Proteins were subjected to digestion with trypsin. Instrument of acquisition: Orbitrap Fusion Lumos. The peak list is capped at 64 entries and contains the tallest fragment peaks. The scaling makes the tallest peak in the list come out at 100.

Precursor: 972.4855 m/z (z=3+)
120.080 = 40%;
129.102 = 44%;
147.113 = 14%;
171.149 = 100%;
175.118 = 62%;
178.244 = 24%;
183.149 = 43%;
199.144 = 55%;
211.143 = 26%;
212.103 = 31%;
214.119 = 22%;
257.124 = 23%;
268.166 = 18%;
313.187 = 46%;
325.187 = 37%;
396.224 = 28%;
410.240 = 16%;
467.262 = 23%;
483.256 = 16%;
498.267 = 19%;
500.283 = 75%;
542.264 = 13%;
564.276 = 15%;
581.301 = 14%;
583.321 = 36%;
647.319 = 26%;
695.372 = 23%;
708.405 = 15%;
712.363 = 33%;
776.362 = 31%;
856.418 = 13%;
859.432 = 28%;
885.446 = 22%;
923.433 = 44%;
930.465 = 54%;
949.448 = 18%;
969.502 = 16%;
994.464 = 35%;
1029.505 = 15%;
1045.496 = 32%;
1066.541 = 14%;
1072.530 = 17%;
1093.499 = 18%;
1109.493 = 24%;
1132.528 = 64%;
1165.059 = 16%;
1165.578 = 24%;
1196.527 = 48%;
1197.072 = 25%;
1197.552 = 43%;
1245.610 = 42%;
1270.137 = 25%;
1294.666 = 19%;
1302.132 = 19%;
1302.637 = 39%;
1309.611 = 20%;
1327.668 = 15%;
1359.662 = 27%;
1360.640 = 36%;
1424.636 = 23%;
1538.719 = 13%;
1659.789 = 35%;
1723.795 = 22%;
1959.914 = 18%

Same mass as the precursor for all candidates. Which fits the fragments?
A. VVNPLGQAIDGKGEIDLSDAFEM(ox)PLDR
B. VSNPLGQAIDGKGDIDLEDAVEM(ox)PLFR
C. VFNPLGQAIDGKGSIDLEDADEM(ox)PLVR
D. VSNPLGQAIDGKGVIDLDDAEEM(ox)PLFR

Option: A; peptide: VVNPLGQAIDGKGEIDLSDAFEM(ox)PLDR. The b and y ions that match come to 17 for A, 1 for B, 1 for C and 1 for D.

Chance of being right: 99%
Assignments: imm(F) = 120.080; a2 = 171.149; y1 = 175.118; b2 = 199.144; int GQA = 257.124; int PLG = 268.166; b3 = 313.187; int NPL = 325.187; int PLGQ = 396.224; b4 = 410.240; int PLGQA = 467.262; y4-NH3 = 483.256; y4 = 500.283; y5-CH4SO = 583.321; y5 = 647.319; b7 = 708.405; y6-CH4SO = 712.363; y6 = 776.362; y7-CH4SO = 859.432; y7 = 923.433; y8-CH4SO = 930.465; y8 = 994.464; y9-CH4SO = 1045.496; y9 = 1109.493; y10-CH4SO = 1132.528; y10 = 1196.527; y22 2+ = 1197.072; y11-CH4SO = 1245.610; y24-CH4SO 2+ = 1270.137; y24 2+ = 1302.132; y24 2+ isotope = 1302.637; y11 = 1309.611; y12-CH4SO = 1360.640; y12 = 1424.636; y15-CH4SO = 1659.789; y15 = 1723.795